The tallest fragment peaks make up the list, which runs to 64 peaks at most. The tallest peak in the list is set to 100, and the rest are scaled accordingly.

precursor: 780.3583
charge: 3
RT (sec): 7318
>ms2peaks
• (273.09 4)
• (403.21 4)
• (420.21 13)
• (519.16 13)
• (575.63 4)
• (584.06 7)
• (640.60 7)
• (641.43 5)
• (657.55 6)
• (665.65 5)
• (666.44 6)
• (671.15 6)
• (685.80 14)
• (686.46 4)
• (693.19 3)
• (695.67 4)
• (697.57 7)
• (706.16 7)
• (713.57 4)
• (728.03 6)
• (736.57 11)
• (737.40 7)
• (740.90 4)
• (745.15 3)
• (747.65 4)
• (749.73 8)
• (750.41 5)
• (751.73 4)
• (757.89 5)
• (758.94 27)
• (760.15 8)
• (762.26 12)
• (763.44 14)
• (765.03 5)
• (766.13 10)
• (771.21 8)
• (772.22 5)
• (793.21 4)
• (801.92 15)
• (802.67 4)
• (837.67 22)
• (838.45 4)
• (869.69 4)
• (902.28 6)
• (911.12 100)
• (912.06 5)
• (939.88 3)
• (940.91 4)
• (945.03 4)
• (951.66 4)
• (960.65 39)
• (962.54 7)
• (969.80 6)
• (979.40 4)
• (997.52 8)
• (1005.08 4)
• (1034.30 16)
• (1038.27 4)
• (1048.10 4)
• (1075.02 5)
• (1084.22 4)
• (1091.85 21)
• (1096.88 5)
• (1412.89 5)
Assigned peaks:
657.55,y10(2+)
685.80,y11(2+)
736.57,y12(2+)
801.92,y13(2+)
837.67,y14(2+)
911.12,y15(2+)
960.65,y16(2+)
1034.30,y17(2+)
1091.85,y18(2+)
273.09,b2
420.21,b3
519.16,b4
666.44,b5
403.21,b3-NH3
Putative IDs: {"(+43.01)-NDFVFAMTGYHPDHQFLEK": "probable"}
PTMs: carbamylation on the N-terminus
Calculated monoisotopic mass: 2338.0477 Da
Mass error: +2.3 ppm
Bonds covered: 9 of 18
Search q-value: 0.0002
Protein: Bacilliredoxin reductase Bdr (bdr, P50736)
Location: 243-261
Organism: Bacillus subtilis
Neutral mass: 2338.053 Da
Stretches of unproven order: Y10-K19

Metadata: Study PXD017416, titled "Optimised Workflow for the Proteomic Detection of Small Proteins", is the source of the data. The sample comes from Bacillus subtilis subsp. subtilis str. 168. Sample conditions: strain: 168 trp+; material: cells; extract: Lys-C digest; method: LTQ Orbitrap Elite, CID. Fragmentation = CID. MS2 resolution: low (0.5 m/z tolerance).